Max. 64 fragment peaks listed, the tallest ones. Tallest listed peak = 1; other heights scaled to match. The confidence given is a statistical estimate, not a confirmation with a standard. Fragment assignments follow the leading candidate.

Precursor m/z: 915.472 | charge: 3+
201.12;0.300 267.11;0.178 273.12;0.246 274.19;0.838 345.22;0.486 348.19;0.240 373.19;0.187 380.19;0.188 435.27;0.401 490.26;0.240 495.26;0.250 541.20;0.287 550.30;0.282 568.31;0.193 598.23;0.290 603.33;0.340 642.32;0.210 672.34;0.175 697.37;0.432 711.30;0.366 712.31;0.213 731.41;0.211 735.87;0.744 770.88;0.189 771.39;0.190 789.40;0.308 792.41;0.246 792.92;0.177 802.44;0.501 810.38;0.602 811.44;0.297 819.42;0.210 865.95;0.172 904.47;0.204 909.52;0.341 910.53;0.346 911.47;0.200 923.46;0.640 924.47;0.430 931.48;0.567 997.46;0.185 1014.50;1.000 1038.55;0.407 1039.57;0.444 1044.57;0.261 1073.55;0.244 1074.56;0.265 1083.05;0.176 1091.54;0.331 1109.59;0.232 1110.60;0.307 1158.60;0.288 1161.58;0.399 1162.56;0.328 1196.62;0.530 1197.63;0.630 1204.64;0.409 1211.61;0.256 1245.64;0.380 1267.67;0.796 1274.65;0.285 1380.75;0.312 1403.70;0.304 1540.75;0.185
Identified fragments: 1014.50 (y8), 735.87 (b13(2+)), 923.46 (b8), 810.38 (b7), 1204.64 (b11), 1161.58 (y9), 711.30 (b6), 1091.54 (b10), 789.40 (y6), 1403.70 (y11), 598.23 (b5), 541.20 (b4), 1274.65 (y10), 1074.56 (b10-H2O M+1), 495.26 (y4), 792.41 (b14(2+)), 1073.55 (b10-H2O), 348.19 (y3), 642.32 (y5), 911.47 (y15(2+)), 771.39 (y6-H2O), 770.88 (y12(2+)), 380.19 (internal IHE), 373.19 (internal FPQ), 1540.75 (y12), 997.46 (y8-NH3), 865.95 (b15(2+))
Best candidate: [Delta:H(2)C(2)]-DDFHGLVLPAIHEIFPQFFFNSK (speculative)
Neutral mass: 2743.394 Da

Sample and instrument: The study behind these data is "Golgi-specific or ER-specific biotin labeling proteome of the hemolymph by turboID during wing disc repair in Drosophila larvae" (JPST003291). The sample under study is from Drosophila melanogaster. Sample details: material: larval hemolymph; genotype: fat body Mgat2-V5-TurboID (Golgi-targeted); treatment: wing disc ablation. Cleaved with trypsin. How were the spectra acquired? On Q Exactive, using HCD.